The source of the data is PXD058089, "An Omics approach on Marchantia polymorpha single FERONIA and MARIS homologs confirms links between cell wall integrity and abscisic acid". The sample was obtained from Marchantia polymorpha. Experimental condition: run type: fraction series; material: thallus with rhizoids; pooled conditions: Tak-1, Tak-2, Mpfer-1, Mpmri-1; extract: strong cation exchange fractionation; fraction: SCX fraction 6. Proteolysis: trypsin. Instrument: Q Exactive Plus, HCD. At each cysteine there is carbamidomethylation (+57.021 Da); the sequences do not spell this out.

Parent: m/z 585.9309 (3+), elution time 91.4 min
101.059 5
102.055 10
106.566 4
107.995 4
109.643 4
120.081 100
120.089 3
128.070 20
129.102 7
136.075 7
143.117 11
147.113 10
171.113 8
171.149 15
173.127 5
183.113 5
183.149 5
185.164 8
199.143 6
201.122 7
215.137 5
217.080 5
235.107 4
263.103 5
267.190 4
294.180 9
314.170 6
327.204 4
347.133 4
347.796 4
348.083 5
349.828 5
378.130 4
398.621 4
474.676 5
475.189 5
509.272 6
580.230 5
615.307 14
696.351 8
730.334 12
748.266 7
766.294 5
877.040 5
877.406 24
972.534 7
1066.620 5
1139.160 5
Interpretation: FDTDTEGIFDSSFFK [0.99]
Monoisotopic mass: 1754.7675 Da
Cleavages seen: 8 of 14
Protein: Ubiquitin-activating enzyme E1 C-terminal domain-containing protein (AXG93_2036s1040, A0A176VYH8)
Species: Marchantia polymorpha
Observed mass: 1754.771 Da
Residues whose order the peaks leave open: F1-D2, T3-T5, E6-G7, S11-F13
Peak labels: E immonium = 102.055; F immonium = 120.081; y1-H2O = 129.102; internal-GI-CO = 143.117; y1 = 147.113; internal-GI = 171.113; internal-DT = 217.080; a2 = 235.107; b2 = 263.103; y2 = 294.180; b5 = 580.230; y5 = 615.307; y6 = 730.334; b7-H2O = 748.266; b7 = 766.294; y7 = 877.406